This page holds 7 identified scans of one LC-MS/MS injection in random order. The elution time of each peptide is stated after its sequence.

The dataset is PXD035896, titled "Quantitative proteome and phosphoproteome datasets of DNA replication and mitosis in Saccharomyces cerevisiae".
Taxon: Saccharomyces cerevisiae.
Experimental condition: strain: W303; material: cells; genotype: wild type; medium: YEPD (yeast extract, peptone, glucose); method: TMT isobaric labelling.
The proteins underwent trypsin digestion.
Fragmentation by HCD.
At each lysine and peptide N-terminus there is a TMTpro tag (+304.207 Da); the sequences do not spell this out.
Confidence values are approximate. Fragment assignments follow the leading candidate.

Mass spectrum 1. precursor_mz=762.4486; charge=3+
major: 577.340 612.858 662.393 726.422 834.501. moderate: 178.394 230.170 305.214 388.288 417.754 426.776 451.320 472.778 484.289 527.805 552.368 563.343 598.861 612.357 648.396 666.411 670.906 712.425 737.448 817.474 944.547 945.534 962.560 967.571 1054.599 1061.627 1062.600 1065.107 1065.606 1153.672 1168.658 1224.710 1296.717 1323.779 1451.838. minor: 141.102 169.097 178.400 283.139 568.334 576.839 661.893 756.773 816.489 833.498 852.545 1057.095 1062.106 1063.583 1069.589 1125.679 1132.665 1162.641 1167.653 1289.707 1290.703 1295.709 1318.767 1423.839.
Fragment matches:
451.320: y1 +K
552.368: y2 +T
666.411: y3 +N
737.448: y4 +A
834.501: y5 +P
417.754: y5^2+
962.560: y6 +Q
1061.627: y7 +V
1132.665: y8 +A
1318.767: y10 +SV
852.545: b2 +KD
426.776: b2^2+
967.571: b3 +D
484.289: b3^2+
1054.599: b4 +S
527.805: b4^2+
1153.672: b5 +V
577.340: b5^2+
1224.710: b6 +A
612.858: b6^2+
1323.779: b7 +V
662.393: b7^2+
1451.838: b8 +Q
726.422: b8^2+
648.396: y3-18
816.489: y5-18
817.474: y5-17
944.547: y6-18
945.534: y6-17
472.778: y6-18^2+
568.334: b5-18^2+
1125.679: a5
1423.839: a8
756.773: prec-17^3+
141.102: internal PA-28
169.097: internal PA
283.139: internal PAN
305.214: tag ion
Ranking:
#1 KDDSVAVQPANTK	almost certain
Recorded at 12.3 min

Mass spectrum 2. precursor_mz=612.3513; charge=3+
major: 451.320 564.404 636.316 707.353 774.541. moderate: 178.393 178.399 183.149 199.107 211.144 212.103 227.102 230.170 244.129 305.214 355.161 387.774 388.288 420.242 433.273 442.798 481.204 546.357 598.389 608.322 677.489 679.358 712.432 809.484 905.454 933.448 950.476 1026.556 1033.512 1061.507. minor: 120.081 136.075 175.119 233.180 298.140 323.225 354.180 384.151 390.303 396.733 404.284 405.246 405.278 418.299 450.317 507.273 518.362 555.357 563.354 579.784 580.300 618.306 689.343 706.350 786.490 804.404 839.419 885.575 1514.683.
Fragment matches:
451.320: y1 +K
564.404: y2 +L
677.489: y3 +L
774.541: y4 +P
387.774: y4^2+
420.242: b1 +D
507.273: b2 +S
636.316: b3 +E
707.353: b4 +A
804.404: b5 +P
933.448: b6 +E
1061.507: b7 +Q
885.575: y5-17
618.306: b3-18
689.343: b4-18
608.322: a3
679.358: a4
905.454: a6
1033.512: a7
183.149: internal PL-28
199.107: internal PE-28
211.144: internal PL
227.102: internal PE
298.140: internal EAP
355.161: internal PEQ
305.214: tag ion
Ranking:
#1 DSEAPEQPLLK	almost certain
Recorded at 22.8 min

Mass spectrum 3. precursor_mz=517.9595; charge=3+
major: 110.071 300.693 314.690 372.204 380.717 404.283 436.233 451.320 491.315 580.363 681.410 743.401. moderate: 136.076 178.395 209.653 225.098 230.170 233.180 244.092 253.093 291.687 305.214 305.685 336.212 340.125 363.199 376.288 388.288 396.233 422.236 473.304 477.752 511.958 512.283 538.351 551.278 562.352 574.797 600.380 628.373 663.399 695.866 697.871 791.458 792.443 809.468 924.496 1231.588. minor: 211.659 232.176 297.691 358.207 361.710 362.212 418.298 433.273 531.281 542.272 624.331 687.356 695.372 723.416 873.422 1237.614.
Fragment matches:
451.320: y1 +K
580.363: y2 +E
681.410: y3 +T
809.468: y4 +Q
924.496: y5 +D
531.281: y6^2+ +H
574.797: y7^2+ +S
404.283: b1 +V
491.315: b2 +S
628.373: b3 +H
314.690: b3^2+
743.401: b4 +D
372.204: b4^2+
436.233: b5^2+ +Q
551.278: b7^2+ +TE
562.352: y2-18
663.399: y3-18
791.458: y4-18
792.443: y4-17
396.233: y4-18^2+
473.304: b2-18
305.685: b3-18^2+
363.199: b4-18^2+
477.752: b6-18^2+
542.272: b7-18^2+
376.288: a1
600.380: a3
511.958: prec-18^3+
512.283: prec-17^3+
225.098: internal SH
244.092: internal DQ
253.093: internal HD
340.125: internal SHD
110.071: immonium H
305.214: tag ion
Ranking:
#1 VSHDQTEK	almost certain
Recorded at 7.2 min

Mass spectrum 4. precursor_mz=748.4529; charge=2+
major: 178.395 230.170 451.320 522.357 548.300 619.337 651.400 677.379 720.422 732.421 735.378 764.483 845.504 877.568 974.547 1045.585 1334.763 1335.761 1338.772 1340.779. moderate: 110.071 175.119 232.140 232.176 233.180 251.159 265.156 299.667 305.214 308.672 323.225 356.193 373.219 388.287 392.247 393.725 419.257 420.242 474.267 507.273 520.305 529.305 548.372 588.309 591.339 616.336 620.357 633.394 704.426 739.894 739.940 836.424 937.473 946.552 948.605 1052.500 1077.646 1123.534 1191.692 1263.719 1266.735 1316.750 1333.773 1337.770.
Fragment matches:
451.320: y1 +K
522.357: y2 +A
651.400: y3 +E
764.483: y4 +L
877.568: y5 +L
948.605: y6 +A
1077.646: y7 +E
419.257: b1 +N
548.300: b2 +E
619.337: b3 +A
732.421: b4 +L
845.504: b5 +L
974.547: b6 +E
1045.585: b7 +A
633.394: y3-18
520.305: a2
591.339: a3
704.426: a4
946.552: a6
739.940: prec-17^2+
305.214: tag ion
Ranking:
#1 NEALLEAK	almost certain
Recorded at 21.0 min

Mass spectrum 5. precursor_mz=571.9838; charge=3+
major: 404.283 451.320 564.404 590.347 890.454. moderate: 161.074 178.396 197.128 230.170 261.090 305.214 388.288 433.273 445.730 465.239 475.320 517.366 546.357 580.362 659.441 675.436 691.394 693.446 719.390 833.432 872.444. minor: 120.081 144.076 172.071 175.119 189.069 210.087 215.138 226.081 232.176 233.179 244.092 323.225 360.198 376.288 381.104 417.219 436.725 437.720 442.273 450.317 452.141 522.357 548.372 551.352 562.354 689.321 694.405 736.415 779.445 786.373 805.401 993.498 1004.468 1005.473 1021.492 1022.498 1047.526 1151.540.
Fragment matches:
451.320: y1 +K
564.404: y2 +L
693.446: y3 +E
404.283: b1 +V
475.320: b2 +A
590.347: b3 +D
719.390: b4 +E
833.432: b5 +N
890.454: b6 +G
1021.492: b7 +M
675.436: y3-18
872.444: b6-18
1004.468: b7-17
376.288: a1
562.354: a3
691.394: a4
993.498: a7
144.076: internal NG-28
161.074: internal GM-28
172.071: internal NG
189.069: internal GM
226.081: internal EN-18
244.092: internal EN
261.090: internal ME
305.214: tag ion
Ranking:
#1 VADENGMELK	almost certain
Recorded at 21.3 min

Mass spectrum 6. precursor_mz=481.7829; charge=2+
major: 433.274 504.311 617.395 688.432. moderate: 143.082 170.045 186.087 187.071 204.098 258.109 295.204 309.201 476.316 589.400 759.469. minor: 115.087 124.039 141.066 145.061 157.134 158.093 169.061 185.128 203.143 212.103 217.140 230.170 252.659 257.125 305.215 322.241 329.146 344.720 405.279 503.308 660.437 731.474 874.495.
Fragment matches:
204.098: y2 +NA
433.274: b1 +Q
504.311: b2 +A
617.395: b3 +I
688.432: b4 +A
759.469: b5 +A
186.087: y2-18
187.071: y2-17
257.125: y3-18
258.109: y3-17
329.146: y4-17
405.279: a1
476.316: a2
589.400: a3
660.437: a4
731.474: a5
115.087: internal AA-28
143.082: internal AA
157.134: internal AI-28
185.128: internal AI
305.215: tag ion
Ranking:
#1 QAIAANA	almost certain
Recorded at 10.0 min

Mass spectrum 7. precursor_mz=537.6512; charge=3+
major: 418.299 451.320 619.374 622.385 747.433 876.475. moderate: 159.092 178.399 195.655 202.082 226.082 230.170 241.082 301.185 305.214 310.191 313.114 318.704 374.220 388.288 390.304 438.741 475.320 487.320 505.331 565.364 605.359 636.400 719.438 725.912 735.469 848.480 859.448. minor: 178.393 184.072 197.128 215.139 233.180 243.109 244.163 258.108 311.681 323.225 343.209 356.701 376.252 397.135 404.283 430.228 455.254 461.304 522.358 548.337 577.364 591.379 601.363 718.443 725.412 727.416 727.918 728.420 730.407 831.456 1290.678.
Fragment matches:
451.320: y1 +K
565.364: y2 +N
622.385: y3 +G
735.469: y4 +I
418.299: b1 +L
505.331: b2 +S
619.374: b3 +N
747.433: b4 +Q
876.475: b5 +E
548.337: y2-17
605.359: y3-17
718.443: y4-17
487.320: b2-18
601.363: b3-18
730.407: b4-17
859.448: b5-17
390.304: a1
591.379: a3
719.438: a4
848.480: a5
184.072: internal SN-18
202.082: internal SN
243.109: internal NQ
258.108: internal QE
305.214: tag ion
Ranking:
#1 LSNQEIGNK	almost certain
Recorded at 14.4 min